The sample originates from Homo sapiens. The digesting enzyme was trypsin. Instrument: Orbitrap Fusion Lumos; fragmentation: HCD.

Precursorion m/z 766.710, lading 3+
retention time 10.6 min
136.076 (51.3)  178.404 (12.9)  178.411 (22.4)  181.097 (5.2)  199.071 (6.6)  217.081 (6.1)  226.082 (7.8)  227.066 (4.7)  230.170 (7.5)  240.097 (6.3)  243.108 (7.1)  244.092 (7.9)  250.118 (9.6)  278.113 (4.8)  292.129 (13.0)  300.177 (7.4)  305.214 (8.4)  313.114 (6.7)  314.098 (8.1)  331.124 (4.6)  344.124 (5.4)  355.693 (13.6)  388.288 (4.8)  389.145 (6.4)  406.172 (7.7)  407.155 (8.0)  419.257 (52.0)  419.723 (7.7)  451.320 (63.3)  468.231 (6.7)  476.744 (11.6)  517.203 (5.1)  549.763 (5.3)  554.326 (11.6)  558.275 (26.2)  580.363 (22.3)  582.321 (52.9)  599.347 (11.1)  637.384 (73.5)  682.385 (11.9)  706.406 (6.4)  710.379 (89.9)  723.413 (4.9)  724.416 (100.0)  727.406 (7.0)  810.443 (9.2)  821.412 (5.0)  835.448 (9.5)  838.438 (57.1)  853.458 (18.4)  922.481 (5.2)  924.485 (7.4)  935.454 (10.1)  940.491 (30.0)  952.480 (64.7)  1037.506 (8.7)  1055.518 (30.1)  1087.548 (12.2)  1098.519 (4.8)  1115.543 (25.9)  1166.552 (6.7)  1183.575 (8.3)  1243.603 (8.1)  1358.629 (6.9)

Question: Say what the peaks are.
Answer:
451.320: y1
580.363: y2
637.384: y3
724.416: y4
853.458: y5
940.491: y6
1055.518: y7
1183.575: y8
419.257: b1
582.321: b2
710.379: b3
838.438: b4
952.480: b5
1115.543: b6
1243.603: b7
1358.629: b8
706.406: y4-18
835.448: y5-18
922.481: y6-18
1037.506: y7-18
1166.552: y8-17
821.412: b4-17
935.454: b5-17
1098.519: b6-17
554.326: a2
682.385: a3
810.443: a4
924.485: a5
1087.548: a6
199.071: int. SE-18
217.081: int. SE
243.108: int. QN
244.092: int. QN(+0.98)
250.118: int. NY-28
278.113: int. NY
292.129: int. YQ
313.114: int. QN(+0.98)S-18
331.124: int. QN(+0.98)S
406.172: int. QNY
407.155: int. YQN(+0.98)
136.076: immonium Y
305.214: whole tag

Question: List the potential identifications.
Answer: {"(+304.21)-NYQQNYQN(+0.98)SESGEK(+304.21)": 0.99}